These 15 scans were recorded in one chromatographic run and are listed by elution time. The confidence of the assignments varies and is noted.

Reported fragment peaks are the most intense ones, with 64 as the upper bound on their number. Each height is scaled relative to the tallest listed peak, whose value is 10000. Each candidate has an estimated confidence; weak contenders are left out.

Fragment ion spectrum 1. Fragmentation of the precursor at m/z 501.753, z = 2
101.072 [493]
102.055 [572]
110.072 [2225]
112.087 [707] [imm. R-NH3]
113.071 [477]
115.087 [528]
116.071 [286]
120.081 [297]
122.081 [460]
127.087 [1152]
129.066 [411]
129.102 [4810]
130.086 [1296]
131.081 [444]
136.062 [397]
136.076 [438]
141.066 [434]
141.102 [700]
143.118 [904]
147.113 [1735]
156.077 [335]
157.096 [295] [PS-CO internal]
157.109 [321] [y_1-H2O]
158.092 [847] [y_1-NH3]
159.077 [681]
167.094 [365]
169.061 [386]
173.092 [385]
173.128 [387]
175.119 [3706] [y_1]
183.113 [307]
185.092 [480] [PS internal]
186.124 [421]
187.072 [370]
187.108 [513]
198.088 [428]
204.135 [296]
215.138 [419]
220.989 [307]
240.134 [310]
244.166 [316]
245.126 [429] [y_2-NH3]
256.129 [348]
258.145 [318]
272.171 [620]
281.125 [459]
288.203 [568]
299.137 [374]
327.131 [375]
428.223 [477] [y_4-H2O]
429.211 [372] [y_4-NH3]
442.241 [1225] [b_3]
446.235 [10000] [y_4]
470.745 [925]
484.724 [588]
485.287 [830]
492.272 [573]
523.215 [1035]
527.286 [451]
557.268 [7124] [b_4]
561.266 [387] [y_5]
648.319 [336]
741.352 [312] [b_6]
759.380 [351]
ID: [Carbamidomethyl]-RLDDPSSR
Confidence: 0.25
Alternative assignments: RLD[Carbamidomethyl]DPSSR, 0.20
Positional isomers that this scan does not fully resolve.

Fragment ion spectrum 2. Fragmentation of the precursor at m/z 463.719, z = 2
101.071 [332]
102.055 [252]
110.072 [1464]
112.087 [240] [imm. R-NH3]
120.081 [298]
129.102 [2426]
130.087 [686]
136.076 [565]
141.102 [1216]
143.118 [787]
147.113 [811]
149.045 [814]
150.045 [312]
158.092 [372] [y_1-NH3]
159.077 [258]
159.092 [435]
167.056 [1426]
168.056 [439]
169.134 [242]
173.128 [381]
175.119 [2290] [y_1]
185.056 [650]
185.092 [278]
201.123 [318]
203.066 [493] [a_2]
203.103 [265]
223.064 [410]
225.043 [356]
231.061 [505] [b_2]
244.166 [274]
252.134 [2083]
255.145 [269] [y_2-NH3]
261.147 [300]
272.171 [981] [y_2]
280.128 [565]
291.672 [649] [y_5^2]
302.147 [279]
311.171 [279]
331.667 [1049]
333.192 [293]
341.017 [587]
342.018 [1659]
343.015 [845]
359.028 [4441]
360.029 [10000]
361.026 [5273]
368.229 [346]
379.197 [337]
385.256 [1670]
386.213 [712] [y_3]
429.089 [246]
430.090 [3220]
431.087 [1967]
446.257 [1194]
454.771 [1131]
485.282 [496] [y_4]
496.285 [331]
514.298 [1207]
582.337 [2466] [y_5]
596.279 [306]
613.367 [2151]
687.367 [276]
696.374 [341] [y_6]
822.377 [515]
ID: DDNPVNPR
Confidence: 0.90
PTMs: none
Molecular formula: C37H59N13O15
Monoisotopic mass: 925.4254 Da

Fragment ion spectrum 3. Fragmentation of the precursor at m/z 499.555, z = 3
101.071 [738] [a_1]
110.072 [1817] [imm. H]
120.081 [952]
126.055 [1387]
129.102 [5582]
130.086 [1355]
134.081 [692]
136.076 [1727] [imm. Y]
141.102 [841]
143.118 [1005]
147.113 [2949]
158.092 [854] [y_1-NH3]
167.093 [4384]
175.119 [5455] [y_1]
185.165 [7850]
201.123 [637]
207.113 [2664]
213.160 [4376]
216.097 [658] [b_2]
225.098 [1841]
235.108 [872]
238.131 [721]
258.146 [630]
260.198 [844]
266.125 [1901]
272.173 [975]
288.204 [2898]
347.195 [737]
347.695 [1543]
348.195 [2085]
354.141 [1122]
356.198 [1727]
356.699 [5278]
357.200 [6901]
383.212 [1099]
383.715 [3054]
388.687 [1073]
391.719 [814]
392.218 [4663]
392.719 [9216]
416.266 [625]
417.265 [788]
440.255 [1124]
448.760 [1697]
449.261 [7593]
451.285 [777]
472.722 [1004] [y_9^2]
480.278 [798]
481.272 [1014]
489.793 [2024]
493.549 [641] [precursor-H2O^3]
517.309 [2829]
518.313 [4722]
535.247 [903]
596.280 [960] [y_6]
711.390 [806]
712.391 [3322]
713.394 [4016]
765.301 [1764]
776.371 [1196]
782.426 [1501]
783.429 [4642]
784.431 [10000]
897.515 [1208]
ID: QSSSYGPH[Carbamidomethyl]GYGSGR
Confidence: 0.30

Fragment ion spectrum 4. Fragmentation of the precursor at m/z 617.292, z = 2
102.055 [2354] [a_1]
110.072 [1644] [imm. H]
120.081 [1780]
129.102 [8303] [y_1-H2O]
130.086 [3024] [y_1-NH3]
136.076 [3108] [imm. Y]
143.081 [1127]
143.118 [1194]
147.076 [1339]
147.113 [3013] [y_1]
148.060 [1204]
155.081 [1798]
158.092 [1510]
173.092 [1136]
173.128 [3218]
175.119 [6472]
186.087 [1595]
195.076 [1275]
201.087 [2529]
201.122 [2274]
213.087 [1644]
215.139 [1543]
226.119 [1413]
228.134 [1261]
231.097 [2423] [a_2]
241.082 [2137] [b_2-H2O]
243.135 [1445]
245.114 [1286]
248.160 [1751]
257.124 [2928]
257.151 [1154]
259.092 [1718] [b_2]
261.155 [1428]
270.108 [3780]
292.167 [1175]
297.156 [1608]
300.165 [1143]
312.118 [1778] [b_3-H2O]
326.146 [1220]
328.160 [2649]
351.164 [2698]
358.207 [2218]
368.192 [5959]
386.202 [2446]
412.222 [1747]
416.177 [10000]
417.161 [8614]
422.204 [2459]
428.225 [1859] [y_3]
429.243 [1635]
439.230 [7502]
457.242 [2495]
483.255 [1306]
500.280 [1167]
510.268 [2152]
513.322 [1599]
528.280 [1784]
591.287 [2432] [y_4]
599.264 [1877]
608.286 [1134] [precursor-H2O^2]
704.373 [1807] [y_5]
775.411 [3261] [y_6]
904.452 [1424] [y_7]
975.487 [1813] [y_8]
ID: EEAEALYH[Carbamidomethyl]SK
Confidence: 0.75

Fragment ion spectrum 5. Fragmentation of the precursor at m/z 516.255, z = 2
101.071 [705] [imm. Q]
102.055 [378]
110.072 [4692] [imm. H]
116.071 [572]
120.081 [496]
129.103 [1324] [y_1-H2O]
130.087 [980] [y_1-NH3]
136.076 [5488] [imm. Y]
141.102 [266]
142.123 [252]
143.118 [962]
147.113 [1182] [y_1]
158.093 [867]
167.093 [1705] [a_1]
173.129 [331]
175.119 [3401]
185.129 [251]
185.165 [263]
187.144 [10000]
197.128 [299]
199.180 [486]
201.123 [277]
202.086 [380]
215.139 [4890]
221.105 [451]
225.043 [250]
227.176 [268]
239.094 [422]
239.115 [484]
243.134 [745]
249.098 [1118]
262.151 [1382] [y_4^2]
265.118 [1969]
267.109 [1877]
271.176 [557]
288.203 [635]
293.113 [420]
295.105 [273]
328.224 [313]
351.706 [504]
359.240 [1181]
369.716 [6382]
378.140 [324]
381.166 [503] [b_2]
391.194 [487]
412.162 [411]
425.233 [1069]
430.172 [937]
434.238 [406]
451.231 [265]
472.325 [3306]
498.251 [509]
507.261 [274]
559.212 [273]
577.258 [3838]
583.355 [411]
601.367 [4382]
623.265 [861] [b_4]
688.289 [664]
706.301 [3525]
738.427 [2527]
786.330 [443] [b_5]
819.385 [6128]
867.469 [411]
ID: H[Carbamidomethyl]WQNYVK
Confidence: 0.20
Alternative assignments: [Carbamidomethyl]-HWQNYVK, 0.20
Positional isomers that this scan does not fully resolve.

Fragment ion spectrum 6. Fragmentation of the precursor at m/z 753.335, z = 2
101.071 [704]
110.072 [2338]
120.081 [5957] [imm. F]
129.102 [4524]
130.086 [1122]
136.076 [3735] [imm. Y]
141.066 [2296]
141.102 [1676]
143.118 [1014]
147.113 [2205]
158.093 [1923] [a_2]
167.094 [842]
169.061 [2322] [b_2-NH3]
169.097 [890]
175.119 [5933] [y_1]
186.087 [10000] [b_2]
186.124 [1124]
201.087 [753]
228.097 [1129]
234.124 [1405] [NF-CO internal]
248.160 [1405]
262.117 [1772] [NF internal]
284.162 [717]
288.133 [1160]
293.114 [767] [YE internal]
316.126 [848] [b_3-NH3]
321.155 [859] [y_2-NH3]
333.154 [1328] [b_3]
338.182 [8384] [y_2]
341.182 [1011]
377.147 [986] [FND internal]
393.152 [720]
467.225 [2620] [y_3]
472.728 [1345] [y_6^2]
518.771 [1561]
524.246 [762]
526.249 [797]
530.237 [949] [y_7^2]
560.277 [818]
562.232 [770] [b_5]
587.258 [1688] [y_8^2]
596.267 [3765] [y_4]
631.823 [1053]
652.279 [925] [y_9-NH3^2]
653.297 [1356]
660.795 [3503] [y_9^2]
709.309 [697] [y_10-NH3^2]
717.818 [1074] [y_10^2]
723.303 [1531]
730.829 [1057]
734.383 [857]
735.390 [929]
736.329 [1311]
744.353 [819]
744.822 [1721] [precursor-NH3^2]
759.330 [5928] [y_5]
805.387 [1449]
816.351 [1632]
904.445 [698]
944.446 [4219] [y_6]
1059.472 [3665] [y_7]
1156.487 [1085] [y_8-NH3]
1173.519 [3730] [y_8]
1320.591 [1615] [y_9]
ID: ANFNDK[Carbamidomethyl]YEEYR
Confidence: 0.55
Alternative assignments: ANFNDKYE[Carbamidomethyl]EYR, 0.10; ANFNDKYEE[Carbamidomethyl]YR, 0.05
Positional isomers that this scan does not fully resolve.

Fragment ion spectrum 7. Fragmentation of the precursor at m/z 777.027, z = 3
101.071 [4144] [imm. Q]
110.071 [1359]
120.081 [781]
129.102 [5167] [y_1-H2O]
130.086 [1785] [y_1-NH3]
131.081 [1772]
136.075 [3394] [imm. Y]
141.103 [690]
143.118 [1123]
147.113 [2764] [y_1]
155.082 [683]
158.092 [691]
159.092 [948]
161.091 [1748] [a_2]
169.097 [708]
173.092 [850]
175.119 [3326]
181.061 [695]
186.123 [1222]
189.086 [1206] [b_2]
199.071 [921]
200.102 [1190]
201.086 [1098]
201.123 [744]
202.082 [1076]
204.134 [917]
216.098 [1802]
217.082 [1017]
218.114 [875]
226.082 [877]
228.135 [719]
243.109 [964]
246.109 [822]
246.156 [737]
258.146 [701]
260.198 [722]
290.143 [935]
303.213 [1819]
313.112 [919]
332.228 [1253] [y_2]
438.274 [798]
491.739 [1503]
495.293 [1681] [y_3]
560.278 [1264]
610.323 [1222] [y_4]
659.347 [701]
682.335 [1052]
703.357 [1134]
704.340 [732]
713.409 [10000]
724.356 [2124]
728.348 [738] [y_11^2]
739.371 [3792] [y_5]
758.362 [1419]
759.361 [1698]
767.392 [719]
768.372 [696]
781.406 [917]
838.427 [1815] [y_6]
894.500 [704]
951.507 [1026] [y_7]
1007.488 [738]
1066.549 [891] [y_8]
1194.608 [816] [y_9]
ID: TSQNSELNNM[Oxidation]QDLVEDYK[Carbamidomethyl]K
Confidence: 0.75

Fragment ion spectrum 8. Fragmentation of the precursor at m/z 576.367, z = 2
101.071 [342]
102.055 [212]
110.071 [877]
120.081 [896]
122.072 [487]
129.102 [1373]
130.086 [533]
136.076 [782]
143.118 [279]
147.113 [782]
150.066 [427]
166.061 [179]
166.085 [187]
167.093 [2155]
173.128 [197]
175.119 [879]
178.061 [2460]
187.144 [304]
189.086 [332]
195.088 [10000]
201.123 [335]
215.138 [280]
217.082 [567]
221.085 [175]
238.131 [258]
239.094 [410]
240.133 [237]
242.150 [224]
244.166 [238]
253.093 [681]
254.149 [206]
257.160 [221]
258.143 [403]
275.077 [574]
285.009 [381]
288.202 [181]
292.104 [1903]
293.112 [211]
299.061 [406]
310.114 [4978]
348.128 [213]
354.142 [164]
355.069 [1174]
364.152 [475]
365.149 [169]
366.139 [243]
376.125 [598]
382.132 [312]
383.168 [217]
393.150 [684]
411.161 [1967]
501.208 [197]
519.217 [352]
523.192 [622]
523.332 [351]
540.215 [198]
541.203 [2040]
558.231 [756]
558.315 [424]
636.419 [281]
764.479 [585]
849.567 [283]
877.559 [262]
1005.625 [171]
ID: no confident match

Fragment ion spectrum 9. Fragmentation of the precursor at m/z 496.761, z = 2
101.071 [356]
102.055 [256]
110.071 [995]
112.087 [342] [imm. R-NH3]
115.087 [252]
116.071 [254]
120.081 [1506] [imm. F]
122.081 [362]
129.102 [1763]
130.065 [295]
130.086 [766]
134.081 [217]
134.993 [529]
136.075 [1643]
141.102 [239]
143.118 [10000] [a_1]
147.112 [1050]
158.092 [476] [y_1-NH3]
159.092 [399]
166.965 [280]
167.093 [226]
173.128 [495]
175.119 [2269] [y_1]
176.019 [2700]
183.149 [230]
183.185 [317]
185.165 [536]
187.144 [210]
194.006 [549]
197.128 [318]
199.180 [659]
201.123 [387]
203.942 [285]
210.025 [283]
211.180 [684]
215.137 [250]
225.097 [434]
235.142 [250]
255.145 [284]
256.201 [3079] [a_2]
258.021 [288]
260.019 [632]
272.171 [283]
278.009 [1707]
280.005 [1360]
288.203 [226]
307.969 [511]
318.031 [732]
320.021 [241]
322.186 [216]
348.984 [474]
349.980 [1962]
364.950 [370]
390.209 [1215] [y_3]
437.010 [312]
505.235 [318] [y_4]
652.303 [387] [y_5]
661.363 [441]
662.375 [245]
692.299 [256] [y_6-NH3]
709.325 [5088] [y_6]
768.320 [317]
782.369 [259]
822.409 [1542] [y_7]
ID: [Carbamidomethyl]-IIGFDNTR
Confidence: 0.90
PTMs: carbamidomethylation on the N-terminus
Molecular formula: C43H69N13O14
Monoisotopic mass: 991.5087 Da

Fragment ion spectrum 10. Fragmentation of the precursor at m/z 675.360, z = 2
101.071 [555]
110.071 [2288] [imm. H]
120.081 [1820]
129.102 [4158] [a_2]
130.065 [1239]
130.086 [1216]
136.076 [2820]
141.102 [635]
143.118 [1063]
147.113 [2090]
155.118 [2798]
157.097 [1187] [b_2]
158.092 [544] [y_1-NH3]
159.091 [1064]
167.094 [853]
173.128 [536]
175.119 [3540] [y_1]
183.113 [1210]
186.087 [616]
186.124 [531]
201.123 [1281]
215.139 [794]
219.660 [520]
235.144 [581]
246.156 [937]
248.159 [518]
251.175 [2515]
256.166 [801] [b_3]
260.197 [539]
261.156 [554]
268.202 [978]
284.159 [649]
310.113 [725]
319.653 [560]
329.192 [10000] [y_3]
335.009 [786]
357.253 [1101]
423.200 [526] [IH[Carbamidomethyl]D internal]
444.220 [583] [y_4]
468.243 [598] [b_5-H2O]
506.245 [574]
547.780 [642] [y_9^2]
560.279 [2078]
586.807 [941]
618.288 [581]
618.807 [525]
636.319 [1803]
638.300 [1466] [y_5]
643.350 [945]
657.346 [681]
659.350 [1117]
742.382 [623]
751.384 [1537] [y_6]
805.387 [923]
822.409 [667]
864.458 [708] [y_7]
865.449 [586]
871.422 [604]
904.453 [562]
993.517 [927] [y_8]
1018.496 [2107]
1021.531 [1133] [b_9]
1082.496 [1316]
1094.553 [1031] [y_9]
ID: GVVTEIIH[Carbamidomethyl]DPGR
Confidence: 0.90
PTMs: carbamidomethylation on H8
Molecular formula: C58H96N18O19
Monoisotopic mass: 1348.7099 Da

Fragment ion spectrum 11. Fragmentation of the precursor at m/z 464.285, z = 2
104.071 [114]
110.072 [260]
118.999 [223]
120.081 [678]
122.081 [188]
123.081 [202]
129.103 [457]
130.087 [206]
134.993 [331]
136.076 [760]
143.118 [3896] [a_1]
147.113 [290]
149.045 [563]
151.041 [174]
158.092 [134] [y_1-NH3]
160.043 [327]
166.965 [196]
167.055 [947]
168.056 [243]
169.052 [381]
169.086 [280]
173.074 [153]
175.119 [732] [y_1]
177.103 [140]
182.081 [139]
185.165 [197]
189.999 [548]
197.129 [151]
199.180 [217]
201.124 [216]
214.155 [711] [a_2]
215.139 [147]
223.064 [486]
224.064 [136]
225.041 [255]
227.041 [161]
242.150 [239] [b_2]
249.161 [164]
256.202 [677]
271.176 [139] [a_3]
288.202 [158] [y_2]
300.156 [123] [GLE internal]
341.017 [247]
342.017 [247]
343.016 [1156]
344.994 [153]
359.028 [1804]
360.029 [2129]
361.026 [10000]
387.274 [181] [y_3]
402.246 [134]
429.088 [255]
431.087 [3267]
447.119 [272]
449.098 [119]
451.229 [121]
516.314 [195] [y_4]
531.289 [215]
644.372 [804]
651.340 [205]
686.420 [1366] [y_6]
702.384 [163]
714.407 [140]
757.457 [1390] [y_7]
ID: [Carbamidomethyl]-IAGLEVLR
Confidence: 0.75

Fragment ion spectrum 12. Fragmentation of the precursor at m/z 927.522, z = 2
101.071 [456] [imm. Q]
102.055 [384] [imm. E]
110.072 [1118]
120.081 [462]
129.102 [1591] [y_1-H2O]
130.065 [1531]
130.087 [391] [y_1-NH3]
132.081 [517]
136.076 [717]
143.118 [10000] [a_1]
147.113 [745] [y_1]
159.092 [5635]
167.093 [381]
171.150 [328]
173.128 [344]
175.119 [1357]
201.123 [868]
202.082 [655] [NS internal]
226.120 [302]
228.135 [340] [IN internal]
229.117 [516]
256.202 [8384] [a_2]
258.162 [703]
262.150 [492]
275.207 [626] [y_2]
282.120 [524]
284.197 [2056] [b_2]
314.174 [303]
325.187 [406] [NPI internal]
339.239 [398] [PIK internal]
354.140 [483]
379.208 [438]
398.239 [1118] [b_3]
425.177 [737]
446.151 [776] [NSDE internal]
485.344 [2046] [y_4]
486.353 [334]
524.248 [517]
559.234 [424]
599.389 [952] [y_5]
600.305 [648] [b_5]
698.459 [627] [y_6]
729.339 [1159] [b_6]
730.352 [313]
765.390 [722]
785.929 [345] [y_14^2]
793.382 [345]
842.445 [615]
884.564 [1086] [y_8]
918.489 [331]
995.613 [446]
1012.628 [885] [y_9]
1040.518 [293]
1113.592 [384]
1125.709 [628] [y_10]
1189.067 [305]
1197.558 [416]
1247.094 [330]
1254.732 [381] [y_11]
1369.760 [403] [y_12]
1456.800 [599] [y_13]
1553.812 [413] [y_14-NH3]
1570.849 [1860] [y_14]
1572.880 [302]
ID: [Carbamidomethyl]-IINSDEIQSVVNPIKK
Confidence: 0.65

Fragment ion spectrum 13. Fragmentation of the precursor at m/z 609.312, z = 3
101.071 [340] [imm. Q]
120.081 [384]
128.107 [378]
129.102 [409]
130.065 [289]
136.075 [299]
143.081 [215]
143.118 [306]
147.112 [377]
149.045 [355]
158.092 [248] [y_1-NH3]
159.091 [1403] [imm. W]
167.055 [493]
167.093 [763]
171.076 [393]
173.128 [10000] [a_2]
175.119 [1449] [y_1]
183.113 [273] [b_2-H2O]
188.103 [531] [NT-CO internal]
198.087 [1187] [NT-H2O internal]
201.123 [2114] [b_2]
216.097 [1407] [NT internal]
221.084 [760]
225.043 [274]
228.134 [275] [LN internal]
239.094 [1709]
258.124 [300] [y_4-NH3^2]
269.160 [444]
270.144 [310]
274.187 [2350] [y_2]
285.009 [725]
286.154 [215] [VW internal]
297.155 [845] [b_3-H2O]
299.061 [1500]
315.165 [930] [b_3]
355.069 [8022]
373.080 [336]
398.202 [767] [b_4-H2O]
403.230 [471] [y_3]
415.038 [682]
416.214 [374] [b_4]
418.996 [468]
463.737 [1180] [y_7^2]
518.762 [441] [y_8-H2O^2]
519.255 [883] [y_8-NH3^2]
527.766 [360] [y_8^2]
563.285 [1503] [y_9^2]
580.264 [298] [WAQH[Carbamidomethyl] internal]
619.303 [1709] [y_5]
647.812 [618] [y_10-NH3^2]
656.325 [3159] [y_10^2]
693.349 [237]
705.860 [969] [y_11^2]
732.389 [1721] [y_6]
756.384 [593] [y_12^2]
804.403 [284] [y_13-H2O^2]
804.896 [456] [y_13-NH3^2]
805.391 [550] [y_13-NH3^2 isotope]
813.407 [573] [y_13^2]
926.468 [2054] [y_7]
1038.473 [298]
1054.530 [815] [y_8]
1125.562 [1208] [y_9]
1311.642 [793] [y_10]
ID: SLNTVWAQH[Carbamidomethyl]LSEEVR
Confidence: 0.90
PTMs: carbamidomethylation on H9
Molecular formula: C79H124N24O26
Monoisotopic mass: 1824.9119 Da

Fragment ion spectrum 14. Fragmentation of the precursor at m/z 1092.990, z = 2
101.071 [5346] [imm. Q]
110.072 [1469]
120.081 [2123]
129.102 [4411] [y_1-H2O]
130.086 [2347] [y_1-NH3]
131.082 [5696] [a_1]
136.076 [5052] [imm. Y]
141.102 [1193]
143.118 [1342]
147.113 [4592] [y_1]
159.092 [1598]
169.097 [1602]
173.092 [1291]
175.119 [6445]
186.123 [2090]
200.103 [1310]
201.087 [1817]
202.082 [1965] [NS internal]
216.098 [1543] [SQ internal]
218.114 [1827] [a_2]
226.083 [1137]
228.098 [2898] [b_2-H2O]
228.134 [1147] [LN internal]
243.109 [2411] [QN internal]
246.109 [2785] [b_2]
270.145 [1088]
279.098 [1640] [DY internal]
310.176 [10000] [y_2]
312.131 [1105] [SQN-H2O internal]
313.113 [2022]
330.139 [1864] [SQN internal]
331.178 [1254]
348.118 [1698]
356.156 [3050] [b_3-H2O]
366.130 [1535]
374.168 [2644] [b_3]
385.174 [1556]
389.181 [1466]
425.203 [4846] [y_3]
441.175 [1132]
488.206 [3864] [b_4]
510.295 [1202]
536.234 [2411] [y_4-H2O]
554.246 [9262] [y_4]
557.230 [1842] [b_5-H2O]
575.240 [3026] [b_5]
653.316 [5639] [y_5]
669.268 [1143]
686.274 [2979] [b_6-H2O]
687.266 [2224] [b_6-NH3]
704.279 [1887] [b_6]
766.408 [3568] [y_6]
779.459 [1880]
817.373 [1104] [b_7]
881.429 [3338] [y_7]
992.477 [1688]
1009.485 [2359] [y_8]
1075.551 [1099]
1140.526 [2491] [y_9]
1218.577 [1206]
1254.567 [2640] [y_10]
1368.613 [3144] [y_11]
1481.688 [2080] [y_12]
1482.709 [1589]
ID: [Carbamidomethyl]-TSQNSELNNMQDLVEDYK
Confidence: 0.70

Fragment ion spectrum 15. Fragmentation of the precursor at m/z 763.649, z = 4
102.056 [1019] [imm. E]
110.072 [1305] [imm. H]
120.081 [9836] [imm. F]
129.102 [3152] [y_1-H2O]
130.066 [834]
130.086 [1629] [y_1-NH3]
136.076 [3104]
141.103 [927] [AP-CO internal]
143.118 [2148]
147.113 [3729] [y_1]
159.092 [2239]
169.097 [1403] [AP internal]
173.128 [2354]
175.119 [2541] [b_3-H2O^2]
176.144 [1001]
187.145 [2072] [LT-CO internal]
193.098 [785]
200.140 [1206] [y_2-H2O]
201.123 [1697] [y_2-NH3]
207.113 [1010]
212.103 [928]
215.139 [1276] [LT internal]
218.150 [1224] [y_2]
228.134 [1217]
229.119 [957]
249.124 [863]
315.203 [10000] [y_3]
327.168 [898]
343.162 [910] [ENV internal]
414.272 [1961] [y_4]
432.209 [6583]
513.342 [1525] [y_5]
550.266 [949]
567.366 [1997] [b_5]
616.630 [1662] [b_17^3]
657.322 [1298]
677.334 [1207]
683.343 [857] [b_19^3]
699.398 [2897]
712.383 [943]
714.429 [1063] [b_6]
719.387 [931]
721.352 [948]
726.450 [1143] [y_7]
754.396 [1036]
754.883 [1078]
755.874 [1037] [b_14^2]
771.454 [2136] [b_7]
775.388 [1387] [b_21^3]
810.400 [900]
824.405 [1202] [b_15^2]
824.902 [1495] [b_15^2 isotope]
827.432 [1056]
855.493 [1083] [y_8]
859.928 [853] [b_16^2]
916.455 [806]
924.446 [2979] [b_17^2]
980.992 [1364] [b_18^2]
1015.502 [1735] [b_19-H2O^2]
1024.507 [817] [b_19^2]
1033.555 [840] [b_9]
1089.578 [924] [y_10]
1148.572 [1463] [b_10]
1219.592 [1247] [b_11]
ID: RPLTVFGFDDAPHGHAEISFENVVVPAK selected as M+2
Confidence: 0.99
PTMs: none
Molecular formula: C140H209N37O40
Monoisotopic mass: 3048.5458 Da

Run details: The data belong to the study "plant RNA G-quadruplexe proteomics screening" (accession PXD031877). Sample origin: Arabidopsis thaliana. Biotin-RNA bound to streptavidin beads, pull-down from 7-day-old seedling lysate, elution by boiling in SDS loading buffer, SDS-PAGE, LC-MS/MS (Q Exactive HF-X), spectral counting. Conditions of this sample: material: 7-day-old seedling lysate. Enzyme used for proteolysis: trypsin. For these measurements the instrument was Q Exactive HF-X.